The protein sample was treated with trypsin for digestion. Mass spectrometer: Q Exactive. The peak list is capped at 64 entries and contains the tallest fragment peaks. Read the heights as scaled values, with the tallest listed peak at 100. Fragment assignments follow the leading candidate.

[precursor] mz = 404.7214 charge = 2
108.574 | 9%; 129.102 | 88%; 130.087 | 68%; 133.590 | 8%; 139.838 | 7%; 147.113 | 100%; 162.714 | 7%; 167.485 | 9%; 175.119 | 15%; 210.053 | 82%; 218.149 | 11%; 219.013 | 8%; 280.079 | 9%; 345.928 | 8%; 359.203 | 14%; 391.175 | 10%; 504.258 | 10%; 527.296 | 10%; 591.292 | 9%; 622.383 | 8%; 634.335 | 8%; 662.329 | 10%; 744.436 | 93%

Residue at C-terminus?
K (lysine).

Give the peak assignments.
y1 (147.113), y2 (218.149), b3 (391.175), b4 (504.258), b5 (591.292), b6 (662.329), y1-H2O (129.102), y1-NH3 (130.087), b5-CH4SO (527.296), a6 (634.335)

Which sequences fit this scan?
RSM(+15.99)LSAK
Match probability: 98%